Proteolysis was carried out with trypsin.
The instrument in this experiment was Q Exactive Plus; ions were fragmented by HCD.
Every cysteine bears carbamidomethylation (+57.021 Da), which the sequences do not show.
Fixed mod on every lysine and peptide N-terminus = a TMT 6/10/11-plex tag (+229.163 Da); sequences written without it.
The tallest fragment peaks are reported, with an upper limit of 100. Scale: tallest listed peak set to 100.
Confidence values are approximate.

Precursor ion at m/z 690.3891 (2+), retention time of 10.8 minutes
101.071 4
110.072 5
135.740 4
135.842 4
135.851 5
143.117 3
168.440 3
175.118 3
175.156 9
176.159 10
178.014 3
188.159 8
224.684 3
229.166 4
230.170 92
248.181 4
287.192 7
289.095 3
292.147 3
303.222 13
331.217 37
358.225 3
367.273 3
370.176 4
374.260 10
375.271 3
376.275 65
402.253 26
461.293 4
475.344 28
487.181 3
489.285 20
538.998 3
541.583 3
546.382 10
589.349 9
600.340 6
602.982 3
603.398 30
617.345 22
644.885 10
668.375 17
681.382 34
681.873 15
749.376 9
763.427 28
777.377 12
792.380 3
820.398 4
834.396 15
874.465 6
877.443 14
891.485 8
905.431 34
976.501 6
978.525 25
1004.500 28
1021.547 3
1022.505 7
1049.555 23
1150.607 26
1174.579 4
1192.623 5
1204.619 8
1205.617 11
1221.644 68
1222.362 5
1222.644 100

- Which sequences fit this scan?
  * TASQCGAVK (confidence 0.99)

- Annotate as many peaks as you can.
  376.28: y(1)+, 475.34: y(2)+, 546.38: y(3)+, 603.40: y(4)+, 763.43: y(5)+, 891.49: y(6)+, 978.53: y(7)+, 1049.56: y(8)+, 331.22: b(1)+, 402.25: b(2)+, 489.29: b(3)+, 617.35: b(4)+, 777.38: b(5)+, 834.40: b(6)+, 905.43: b(7)+, 1004.50: b(8)+, 874.47: y(6)-NH3+, 303.22: a(1)+, 374.26: a(2)+, 461.29: a(3)+, 589.35: a(4)+, 749.38: a(5)+, 877.44: a(7)+, 976.50: a(8)+, 681.38: p-H2O++, 681.87: p-NH3++, 289.10: internal QC, 101.07: Q immonium, 230.17: intact tag

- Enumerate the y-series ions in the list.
  y1, y2, y3, y4, y5, y6, y7 and y8.

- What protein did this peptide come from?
  Prosaposin (PSAP, O13035), residues 39 to 47 (shared; other genes: 1).

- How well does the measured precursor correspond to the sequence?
  The calculated m/z is 690.3895, so the error is -0.6 ppm.

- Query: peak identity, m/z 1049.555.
  The identity of the m/z 1049.555 peak is y(8)+: the last 8 residues (ASQCGAVK), charge 1+.